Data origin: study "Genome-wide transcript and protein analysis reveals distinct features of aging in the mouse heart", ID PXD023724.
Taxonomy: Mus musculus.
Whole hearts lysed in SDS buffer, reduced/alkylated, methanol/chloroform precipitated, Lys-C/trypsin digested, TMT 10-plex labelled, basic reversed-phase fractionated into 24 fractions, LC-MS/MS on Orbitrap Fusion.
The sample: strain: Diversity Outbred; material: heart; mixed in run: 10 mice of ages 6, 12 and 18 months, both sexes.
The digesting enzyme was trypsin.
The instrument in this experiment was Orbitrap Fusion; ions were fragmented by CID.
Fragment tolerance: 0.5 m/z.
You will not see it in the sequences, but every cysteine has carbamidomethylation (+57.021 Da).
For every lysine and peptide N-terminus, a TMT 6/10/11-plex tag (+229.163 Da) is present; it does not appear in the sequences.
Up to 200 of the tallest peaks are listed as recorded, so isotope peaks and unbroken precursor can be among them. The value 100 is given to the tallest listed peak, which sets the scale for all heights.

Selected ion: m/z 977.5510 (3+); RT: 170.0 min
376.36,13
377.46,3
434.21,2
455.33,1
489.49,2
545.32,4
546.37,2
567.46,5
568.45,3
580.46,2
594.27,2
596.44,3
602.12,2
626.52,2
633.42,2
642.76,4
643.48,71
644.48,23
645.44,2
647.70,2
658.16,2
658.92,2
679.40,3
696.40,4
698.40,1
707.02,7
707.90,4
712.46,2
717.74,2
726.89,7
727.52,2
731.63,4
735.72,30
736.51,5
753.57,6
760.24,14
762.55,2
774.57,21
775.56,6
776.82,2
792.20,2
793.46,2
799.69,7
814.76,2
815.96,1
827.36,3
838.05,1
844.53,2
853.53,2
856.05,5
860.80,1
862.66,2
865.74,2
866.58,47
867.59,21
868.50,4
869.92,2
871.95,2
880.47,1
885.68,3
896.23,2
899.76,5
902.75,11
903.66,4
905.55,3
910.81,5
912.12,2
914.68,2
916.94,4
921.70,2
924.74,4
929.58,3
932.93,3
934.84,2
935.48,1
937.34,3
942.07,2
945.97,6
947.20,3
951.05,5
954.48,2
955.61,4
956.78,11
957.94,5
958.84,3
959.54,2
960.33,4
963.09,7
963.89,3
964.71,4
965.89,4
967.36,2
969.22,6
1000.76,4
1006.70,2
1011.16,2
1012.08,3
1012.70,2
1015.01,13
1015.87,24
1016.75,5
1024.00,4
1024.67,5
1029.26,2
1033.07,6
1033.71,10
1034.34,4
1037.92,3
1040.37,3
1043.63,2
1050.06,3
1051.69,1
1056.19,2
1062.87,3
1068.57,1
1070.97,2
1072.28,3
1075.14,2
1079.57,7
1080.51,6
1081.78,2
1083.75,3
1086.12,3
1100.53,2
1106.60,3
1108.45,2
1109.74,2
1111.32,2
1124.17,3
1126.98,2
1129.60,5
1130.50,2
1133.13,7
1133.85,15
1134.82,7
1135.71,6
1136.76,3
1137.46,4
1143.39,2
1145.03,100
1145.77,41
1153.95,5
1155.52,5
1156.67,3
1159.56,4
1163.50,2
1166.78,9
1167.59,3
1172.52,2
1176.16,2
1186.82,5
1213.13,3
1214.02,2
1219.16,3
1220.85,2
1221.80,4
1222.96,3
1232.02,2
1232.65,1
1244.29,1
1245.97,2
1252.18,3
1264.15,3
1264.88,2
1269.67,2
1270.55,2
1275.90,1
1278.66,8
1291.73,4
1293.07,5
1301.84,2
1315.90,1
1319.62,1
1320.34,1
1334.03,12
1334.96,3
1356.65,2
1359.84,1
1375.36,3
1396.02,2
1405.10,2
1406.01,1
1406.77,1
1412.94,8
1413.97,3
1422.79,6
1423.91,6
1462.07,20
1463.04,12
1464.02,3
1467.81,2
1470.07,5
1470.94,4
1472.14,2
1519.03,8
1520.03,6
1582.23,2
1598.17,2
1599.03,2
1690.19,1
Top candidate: GPAIGGALPGISIQGPEGNLQMPGIK (99%)
Modified residues: only the fixed ones
Molecular formula: C125[13C]8H222N32[15N]2O37S
Calculated monoisotopic mass: 2929.6465 Da
Intensity explained: 49%
Backbone bonds with an ion: 13 of 25
From protein: AHNAK nucleoprotein (Ahnak, E9Q616)
Protein positions: 5253-5278
Protein's organism: Mus musculus
Observed mass: 2929.631 Da
Residues the ladder does not order: G1-A7, P9-I11, P16-E17, G18-N19, P23-I25
Peaks accounted for: y1 376.36, y1 13C 377.46, y4 643.48, y4 13C 644.48, y12++ or b7-H2O 735.72, b7 753.57, b15++ 760.24, y5 774.57, y5 13C 775.56, b8 866.58, b8 13C 867.59, y6 902.75, y6 13C 903.66, b20++ 1015.01, y7 1015.87, y7 13C 1016.75, b11 1133.85, b11 13C 1134.82, b22++ 1145.03, y9 1186.82, b12 1220.85, b25++ 1278.66, b13 1334.03, b13 13C 1334.96, y11 1412.94, y11 13C 1413.97, b14 1462.07, b14 13C 1463.04, y12 1470.07, y12 13C 1470.94, b15 1519.03, b15 13C 1520.03